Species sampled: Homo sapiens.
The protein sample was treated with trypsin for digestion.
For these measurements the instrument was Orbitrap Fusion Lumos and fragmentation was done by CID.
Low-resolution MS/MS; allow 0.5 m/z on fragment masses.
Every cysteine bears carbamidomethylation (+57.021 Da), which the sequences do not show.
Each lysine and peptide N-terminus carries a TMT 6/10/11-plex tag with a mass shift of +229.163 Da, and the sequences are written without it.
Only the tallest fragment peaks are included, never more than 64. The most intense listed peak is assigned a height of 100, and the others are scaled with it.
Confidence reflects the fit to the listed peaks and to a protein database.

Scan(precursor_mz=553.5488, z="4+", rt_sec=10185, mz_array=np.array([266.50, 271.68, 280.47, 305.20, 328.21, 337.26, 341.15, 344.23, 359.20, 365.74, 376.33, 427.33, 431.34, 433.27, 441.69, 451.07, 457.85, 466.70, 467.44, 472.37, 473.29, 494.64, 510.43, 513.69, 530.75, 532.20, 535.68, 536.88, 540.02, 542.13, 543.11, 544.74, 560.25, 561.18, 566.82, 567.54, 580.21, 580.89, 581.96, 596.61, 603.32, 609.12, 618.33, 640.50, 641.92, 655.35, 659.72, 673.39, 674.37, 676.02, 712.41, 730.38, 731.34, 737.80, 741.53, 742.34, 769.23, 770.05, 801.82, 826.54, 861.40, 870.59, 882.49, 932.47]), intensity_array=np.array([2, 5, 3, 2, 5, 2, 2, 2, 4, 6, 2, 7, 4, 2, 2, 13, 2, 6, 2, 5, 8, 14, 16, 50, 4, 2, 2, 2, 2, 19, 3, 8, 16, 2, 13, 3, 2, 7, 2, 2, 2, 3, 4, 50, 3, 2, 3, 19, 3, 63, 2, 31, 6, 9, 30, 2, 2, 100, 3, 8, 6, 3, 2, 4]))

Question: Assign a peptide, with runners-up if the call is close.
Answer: NESLGMAFLHLCHLALR, probability 99%

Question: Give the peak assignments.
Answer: 359.20 (y3), 472.37 (y4), 510.43 (y8++), 566.82 (y9++), 640.50 (y10++), 676.02 (y11++), 451.07 (y11+++), 741.53 (y12++), 494.64 (y12+++), 770.05 (y13++), 513.69 (y13+++), 826.54 (y14++), 344.23 (b1), 473.29 (b2), 560.25 (b3), 673.39 (b4), 730.38 (b5), 861.40 (b6), 932.47 (b7), 655.35 (b4-H2O), 561.18 (b3 iso1), 674.37 (b4 iso1), 731.34 (b5 iso1)

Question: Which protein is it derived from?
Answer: Non-receptor tyrosine-protein kinase TYK2 (TYK2, P29597), residues 181 to 197.